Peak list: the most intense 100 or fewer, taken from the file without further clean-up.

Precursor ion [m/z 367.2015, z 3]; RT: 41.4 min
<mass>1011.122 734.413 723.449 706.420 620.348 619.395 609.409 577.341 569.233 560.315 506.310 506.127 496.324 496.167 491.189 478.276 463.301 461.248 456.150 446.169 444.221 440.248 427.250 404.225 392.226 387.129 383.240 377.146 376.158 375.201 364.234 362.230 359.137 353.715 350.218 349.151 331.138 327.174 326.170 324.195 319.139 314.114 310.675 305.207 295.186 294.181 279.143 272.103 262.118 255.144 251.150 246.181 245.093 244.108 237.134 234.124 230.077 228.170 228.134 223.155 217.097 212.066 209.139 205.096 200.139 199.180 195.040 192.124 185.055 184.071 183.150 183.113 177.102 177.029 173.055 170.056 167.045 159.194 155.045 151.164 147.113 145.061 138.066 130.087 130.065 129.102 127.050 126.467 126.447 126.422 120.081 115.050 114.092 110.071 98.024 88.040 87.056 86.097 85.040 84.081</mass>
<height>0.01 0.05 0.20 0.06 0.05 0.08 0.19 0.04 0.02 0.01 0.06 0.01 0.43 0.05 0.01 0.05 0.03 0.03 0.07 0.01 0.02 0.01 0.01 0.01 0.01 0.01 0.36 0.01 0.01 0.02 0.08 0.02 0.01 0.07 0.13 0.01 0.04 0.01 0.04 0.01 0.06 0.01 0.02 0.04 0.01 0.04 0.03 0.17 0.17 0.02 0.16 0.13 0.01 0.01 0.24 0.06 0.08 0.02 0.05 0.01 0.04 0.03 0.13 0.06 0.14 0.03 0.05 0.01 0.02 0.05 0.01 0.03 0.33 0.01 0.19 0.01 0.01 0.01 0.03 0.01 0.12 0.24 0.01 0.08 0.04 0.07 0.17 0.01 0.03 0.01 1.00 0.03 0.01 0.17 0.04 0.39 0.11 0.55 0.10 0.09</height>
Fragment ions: 84.08 -> immonium K-NH3; 86.10 -> immonium L/I; 87.06 -> immonium N; 88.04 -> a1; 110.07 -> immonium H; 115.05 -> internal GG; 120.08 -> immonium F; 129.10 -> y1-H2O; 130.09 -> y1-NH3; 145.06 -> a2; 147.11 -> y1; 155.05 -> b2-H2O; 173.06 -> b2; 177.10 -> internal GF-CO; 192.12 -> y3 2+; 200.14 -> internal NI-CO; 205.10 -> internal GF; 209.14 -> internal HV-CO; 212.07 -> b3-H2O; 223.16 -> internal IH-CO; 228.13 -> internal NI; 228.17 -> y2-H2O; 230.08 -> b3; 234.12 -> internal FN-CO; 237.13 -> internal HV; 246.18 -> y2; 251.15 -> internal IH; 262.12 -> internal FN; 305.21 -> y5 2+; 319.14 -> internal GFN; 349.15 -> a4; 350.22 -> internal IHV; 353.72 -> y6-NH3 2+; 359.14 -> b4-H2O; 362.23 -> y6 2+; 364.23 -> internal IIH; 375.20 -> internal FNI; 377.15 -> b4; 383.24 -> y3; 427.25 -> y7-NH3 2+; 463.30 -> internal IIHV; 478.28 -> internal NIIH; 491.19 -> b5; 496.32 -> y4; 609.41 -> y5; 706.42 -> y6-NH3; 723.45 -> y6
Best hit: DGGFNIIHVK - 0.99
Modifications: none
Error: +0.4 ppm
Explained intensity: 79%
Protein's organism: Sordaria macrospora
Peptide ends: one end was not made by the enzyme
Order taken from the database: D1-G2

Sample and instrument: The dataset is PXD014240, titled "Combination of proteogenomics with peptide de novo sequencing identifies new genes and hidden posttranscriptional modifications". The sample is from Sordaria macrospora. The digesting enzyme was trypsin.